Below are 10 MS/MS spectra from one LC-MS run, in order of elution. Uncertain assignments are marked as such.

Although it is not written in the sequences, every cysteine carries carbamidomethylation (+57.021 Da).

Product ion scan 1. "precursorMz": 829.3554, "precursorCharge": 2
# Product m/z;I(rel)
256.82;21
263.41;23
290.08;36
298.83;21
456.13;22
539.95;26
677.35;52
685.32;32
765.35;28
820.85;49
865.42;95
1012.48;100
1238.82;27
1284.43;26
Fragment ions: 290.08 [b2], 677.35 [y6], 820.85 [parent-NH3^2], 865.42 [y8], 1012.48 [y9]
Best match: CENNQFGMGTSKER
Confidence: probable
Mass error: -1.3 ppm | Share of listed intensity explained: 60% | Observed mass: 1656.696 Da

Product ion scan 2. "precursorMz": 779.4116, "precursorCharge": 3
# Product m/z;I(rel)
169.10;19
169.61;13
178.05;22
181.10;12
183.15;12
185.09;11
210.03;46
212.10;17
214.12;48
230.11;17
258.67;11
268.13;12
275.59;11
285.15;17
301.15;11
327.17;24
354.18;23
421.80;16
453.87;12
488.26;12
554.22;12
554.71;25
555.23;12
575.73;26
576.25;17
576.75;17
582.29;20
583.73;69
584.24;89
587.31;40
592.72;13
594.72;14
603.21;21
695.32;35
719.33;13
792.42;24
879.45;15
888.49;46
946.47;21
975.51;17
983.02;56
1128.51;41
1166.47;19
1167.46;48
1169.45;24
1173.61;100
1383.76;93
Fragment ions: 212.10 [int. AAS-H2O], 214.12 [b3], 230.11 [int. AAS], 258.67 [y5^2], 285.15 [b4], 301.15 [int. AAAS], 327.17 [int. AASP], 354.18 [b5-H2O], 488.26 [y10^2], 587.31 [y12^2], 888.49 [y9], 975.51 [y10], 983.02 [y21^2], 1173.61 [y12], 1383.76 [y14]
Best match: AAAASPSTGPAAPIPTSPSTSGGRVK
Confidence: probable
Mass error: -0.1 ppm | Share of listed intensity explained: 41% | Observed mass: 2335.213 Da

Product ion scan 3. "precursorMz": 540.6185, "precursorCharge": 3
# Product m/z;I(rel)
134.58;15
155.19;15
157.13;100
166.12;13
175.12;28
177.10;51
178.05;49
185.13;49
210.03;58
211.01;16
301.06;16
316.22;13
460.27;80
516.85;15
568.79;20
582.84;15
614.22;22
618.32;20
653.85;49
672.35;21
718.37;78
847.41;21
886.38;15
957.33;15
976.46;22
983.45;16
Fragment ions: 157.13 [a2], 175.12 [y1], 185.13 [b2], 460.27 [y3], 568.79 [y9^2], 618.32 [y10^2], 653.85 [y11^2], 672.35 [y5], 718.37 [y12^2]
Best match: ALEAVGNRHPN(deam)WVR
Confidence: secure
Mass error: +0.5 ppm | Share of listed intensity explained: 54% | Observed mass: 1618.834 Da

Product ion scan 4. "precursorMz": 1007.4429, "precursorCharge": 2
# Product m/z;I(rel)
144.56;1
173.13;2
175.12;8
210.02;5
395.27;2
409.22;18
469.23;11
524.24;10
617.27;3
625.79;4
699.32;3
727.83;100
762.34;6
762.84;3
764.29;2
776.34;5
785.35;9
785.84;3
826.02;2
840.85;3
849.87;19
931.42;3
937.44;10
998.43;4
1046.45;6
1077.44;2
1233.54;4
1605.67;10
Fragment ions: 173.13 [a2], 175.12 [y1], 409.22 [y3], 524.24 [y4], 617.27 [y11-NH3^2], 625.79 [y11^2], 699.32 [y12^2], 727.83 [y13^2], 776.34 [y14-H2O^2], 785.35 [y14^2], 849.87 [y15^2], 937.44 [y8], 998.43 [parent-H2O^2], 1077.44 [b10], 1233.54 [y11-NH3], 1605.67 [b15]
Best match: SLDEN(deam)GFPTDARADDYAR
Confidence: secure
Mass error: +0.0 ppm | Share of listed intensity explained: 82% | Observed mass: 2012.871 Da

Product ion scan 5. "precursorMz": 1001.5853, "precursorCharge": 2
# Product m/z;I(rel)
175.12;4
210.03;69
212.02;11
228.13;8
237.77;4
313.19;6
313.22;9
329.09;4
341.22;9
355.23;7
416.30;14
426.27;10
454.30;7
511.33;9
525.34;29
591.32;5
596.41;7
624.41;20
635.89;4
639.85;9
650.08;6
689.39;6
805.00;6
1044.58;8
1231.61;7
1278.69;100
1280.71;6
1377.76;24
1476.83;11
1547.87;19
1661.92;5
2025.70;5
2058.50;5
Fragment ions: 175.12 [y1], 228.13 [b3], 313.22 [a4], 341.22 [b4], 355.23 [int. GALL], 416.30 [y3], 454.30 [b5], 525.34 [b6], 591.32 [y10^2], 596.41 [a7], 624.41 [b7], 639.85 [y11^2], 689.39 [y6], 1044.58 [y9], 1278.69 [y11], 1377.76 [y12], 1476.83 [y13], 1547.87 [y14]
Best match: VGALLAVVPHQNISADKLR as its M+1 isotope
Confidence: secure
Share of listed intensity explained: 65% | Observed mass: 2001.156 Da (M+1 peak)

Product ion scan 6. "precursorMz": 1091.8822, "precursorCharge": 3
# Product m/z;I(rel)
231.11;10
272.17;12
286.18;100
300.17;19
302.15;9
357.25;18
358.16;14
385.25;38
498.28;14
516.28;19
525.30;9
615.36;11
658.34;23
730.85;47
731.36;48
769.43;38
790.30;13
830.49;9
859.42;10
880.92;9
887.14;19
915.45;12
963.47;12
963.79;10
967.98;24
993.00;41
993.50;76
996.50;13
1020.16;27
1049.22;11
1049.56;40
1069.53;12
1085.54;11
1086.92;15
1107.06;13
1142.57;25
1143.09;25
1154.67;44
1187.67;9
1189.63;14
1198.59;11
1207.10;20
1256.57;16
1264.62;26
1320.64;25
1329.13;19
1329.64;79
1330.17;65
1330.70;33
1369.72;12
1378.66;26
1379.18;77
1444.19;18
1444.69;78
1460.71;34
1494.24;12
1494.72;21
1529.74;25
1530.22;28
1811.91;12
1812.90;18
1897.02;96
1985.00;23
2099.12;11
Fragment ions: 286.18 [b3], 302.15 [int. AVM], 357.25 [a4], 358.16 [int. EEV], 385.25 [b4], 498.28 [b5-H2O], 516.28 [b5], 615.36 [b6], 658.34 [y6], 730.85 [y13^2], 731.36 [y13^2 isotope], 859.42 [b8], 915.45 [y9], 993.00 [y18^2], 993.50 [y18^2 isotope], 1049.56 [y19^2], 1085.54 [parent-NH3^3], 1107.06 [y20^2], 1142.57 [y21^2], 1198.59 [b22-H2O^2], 1207.10 [y22^2], 1264.62 [y23^2], 1320.64 [y24-NH3^2], 1329.13 [y24^2], 1329.64 [y24^2 isotope], 1378.66 [y25^2], 1379.18 [y25^2 isotope], 1444.19 [y26^2], 1444.69 [y26^2 isotope], 1460.71 [y13], 1811.91 [b17], 1812.90 [b17 isotope], 1985.00 [y18]
Best match: TIAVMVEDEADIPKIADYRPEGEAPGEEVK as its M+2 isotope
Confidence: uncertain
Other possibilities: TIAVMVEDEADIPKLADYRPEGEAPGEEVK as its M+2 isotope, uncertain
These differ only by I and L, which have the same mass.
Observed mass: 3272.625 Da (M+2 peak)

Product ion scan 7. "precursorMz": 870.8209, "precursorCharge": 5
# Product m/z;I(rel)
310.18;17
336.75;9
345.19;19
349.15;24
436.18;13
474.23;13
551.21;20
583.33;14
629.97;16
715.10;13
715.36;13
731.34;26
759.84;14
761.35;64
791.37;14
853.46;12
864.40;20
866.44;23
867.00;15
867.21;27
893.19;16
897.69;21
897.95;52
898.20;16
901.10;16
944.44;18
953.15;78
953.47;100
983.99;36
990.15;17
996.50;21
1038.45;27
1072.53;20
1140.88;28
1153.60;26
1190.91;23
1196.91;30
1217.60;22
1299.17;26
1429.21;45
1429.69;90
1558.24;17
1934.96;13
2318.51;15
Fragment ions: 310.18 [y2], 349.15 [b3], 436.18 [b4], 474.23 [int. PAGFT], 551.21 [b5], 583.33 [int. PLPAGF], 761.35 [b7], 866.44 [y20^3], 867.00 [parent-NH3^5], 953.15 [y22^3], 1072.53 [y25^3], 1217.60 [y19^2], 1299.17 [y20^2], 1429.21 [y22^2]
Best match: SNFSDPLPAGFTQEPYYEEEIEAHRLHHRPDVYIYK as its M+2 isotope
Confidence: favoured
Other possibilities: SNFSDPLPAGFTQ(deam)EPYYEEEIEAHRLHHRPDVYIYK as its M+1 isotope, outside chance
The 1 Da shift has two readings: isotope or deamidation.
Observed mass: 4349.068 Da (M+2 peak)

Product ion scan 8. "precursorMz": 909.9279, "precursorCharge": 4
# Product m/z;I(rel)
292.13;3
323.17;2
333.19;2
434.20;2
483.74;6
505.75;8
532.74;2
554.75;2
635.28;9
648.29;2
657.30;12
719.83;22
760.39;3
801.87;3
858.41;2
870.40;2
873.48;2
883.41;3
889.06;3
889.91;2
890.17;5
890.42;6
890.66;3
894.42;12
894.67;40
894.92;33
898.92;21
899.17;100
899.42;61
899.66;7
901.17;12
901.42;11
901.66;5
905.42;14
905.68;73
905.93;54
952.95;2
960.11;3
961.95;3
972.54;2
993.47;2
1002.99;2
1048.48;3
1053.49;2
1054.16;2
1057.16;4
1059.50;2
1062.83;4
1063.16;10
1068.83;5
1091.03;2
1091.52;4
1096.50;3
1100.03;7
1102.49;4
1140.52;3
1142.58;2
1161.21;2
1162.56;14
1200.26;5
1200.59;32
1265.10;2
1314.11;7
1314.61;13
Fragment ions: 333.19 [y3], 434.20 [b4], 554.75 [y10-NH3^2], 648.29 [y12-H2O^2], 657.30 [y12^2], 719.83 [b12^2], 760.39 [y7], 873.48 [y8], 889.06 [b23^3], 905.42 [parent-H2O^4], 905.68 [parent-NH3^4], 905.93 [parent-NH3^4 isotope], 952.95 [y18-H2O^2], 961.95 [y18^2], 972.54 [y9], 1091.03 [y20-H2O^2], 1091.52 [y20-NH3^2], 1100.03 [y20^2], 1162.56 [b20^2]
Best match: AAYQPEMYRRGDYIPGLQVDGMDVLAVQEGTR, carrying a calcium ion in place of two protons (+37.947 Da) at an undetermined site
Confidence: uncertain
Observed mass: 3635.682 Da

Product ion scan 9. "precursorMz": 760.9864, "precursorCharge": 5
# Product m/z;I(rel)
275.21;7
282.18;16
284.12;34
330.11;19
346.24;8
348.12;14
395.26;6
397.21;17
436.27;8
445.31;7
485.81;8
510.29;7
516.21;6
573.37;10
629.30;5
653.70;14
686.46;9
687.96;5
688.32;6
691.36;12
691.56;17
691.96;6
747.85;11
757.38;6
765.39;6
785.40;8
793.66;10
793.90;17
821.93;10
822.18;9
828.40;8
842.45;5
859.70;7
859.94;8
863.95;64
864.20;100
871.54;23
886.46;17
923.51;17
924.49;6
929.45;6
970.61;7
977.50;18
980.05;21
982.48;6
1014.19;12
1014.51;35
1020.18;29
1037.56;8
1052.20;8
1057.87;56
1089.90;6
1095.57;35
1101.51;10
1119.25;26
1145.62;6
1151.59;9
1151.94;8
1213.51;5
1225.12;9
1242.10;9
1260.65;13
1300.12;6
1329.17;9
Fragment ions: 275.21 [y2], 282.18 [int. PAL], 284.12 [int. DPA], 330.11 [b3-H2O], 346.24 [y3], 348.12 [b3], 395.26 [int. PALL], 397.21 [int. DPAL], 436.27 [y8^2], 445.31 [y4], 485.81 [y9^2], 516.21 [b5], 573.37 [y5], 629.30 [b6], 653.70 [y17^3], 686.46 [y6], 691.36 [y30^5], 691.56 [y30^5 isotope], 757.38 [parent-NH3^5], 871.54 [y8], 886.46 [y23^3], 923.51 [y16^2], 970.61 [y9], 977.50 [y25^3], 980.05 [y17^2], 1020.18 [y26^3], 1037.56 [y18^2], 1057.87 [y27^3], 1095.57 [y28^3], 1119.25 [y29^3], 1151.59 [y30^3], 1225.12 [y21^2], 1260.65 [y22^2], 1329.17 [y23^2]
Best match: MTDPALLQCLHACNTDIGERLQYEVGQLQVAKK as its M+1 isotope
Confidence: secure
Share of listed intensity explained: 56% | Observed mass: 3799.896 Da (M+1 peak)

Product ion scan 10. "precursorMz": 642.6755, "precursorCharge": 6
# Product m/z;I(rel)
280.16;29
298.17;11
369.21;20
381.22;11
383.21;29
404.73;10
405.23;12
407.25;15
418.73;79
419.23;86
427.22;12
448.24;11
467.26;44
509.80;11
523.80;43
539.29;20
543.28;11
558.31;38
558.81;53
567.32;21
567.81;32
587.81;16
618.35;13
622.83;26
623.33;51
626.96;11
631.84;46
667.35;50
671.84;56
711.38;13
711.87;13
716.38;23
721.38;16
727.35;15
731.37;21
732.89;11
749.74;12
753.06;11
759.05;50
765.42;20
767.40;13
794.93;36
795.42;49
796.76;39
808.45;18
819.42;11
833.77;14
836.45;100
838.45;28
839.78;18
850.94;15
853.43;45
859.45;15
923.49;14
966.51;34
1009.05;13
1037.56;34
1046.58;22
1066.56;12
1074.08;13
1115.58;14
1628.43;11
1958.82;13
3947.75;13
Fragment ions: 280.16 [int. PLS-H2O], 298.17 [int. PLS], 369.21 [int. APLS], 381.22 [y3], 383.21 [b6^2], 407.25 [b3], 418.73 [b7^2], 419.23 [b7^2 isotope], 427.22 [y7^2], 467.26 [b8^2], 523.80 [b9^2], 539.29 [y5], 558.31 [b10-H2O^2], 558.81 [b10-NH3^2], 567.32 [b10^2], 567.81 [b10^2 isotope], 587.81 [y10^2], 618.35 [b5], 622.83 [b11-H2O^2], 623.33 [b11-NH3^2], 631.84 [b11^2], 667.35 [y6], 731.37 [b13^2], 765.42 [b6], 794.93 [y14^2], 795.42 [y14^2 isotope], 808.45 [a7], 819.42 [b7-NH3], 836.45 [b7], 850.94 [y15-NH3^2], 853.43 [y7], 859.45 [y15^2], 923.49 [y16^2], 966.51 [y8], 1037.56 [y9], 1046.58 [b9], 1115.58 [y30^3]
Best match: LHRPNFAPLSEAQIEEGLKEPGLFHALWQASHPK as its M+3 isotope
Confidence: secure
Share of listed intensity explained: 72% | Observed mass: 3850.009 Da (M+3 peak)

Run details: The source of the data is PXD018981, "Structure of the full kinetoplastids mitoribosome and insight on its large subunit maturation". Species in the dataset: Leishmania tarentolae and Trypanosoma cruzi cruzi. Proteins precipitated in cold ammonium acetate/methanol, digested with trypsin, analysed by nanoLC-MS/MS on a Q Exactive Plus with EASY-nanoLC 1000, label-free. Proteins were digested with trypsin.